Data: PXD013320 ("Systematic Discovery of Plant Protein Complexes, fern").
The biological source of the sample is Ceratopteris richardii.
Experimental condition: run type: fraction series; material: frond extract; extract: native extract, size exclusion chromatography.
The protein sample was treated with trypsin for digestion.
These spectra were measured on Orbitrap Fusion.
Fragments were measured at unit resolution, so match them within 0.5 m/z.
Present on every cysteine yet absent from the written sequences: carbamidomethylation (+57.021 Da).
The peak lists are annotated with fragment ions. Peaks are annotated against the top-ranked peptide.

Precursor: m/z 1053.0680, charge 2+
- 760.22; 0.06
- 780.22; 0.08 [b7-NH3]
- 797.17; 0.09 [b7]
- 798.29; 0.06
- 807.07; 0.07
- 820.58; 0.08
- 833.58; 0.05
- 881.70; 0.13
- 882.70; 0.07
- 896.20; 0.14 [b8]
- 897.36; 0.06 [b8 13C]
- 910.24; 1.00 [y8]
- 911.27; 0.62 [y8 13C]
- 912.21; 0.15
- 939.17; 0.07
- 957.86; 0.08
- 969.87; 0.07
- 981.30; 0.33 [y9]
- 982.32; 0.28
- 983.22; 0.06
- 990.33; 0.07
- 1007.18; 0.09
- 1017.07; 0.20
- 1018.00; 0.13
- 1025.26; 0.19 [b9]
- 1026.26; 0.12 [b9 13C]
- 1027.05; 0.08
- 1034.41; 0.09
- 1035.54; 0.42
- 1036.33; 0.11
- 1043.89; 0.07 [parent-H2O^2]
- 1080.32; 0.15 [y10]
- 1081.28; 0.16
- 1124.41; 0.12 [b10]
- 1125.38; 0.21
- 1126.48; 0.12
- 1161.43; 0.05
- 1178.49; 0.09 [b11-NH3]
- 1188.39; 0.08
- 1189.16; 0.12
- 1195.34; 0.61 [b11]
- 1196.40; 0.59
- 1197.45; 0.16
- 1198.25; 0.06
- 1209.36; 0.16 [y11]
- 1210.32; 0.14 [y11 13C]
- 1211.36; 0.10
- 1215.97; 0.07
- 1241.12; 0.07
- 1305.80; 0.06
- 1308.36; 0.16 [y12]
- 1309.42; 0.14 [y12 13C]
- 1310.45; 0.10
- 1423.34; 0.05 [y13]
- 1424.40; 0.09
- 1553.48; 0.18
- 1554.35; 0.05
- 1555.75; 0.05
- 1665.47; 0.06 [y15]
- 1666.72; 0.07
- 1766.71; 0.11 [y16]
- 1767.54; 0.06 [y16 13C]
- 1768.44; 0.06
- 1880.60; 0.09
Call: KPLTIEDVEVAPPQQGEVR 0.90
Modifications: none
Molecular formula: C92H153N25O31
Calculated mass: 2104.1164 Da
Intensity explained: 48%
Bond coverage: 8 of 18
Protein match: S-(hydroxymethyl)glutathione dehydrogenase (KP509_09G017100, A0A8T2U4W2)
Location: 21-39
Measured neutral mass: 2104.121 Da
Order not shown by the fragments: K1-L3, I5-E6, P12-R19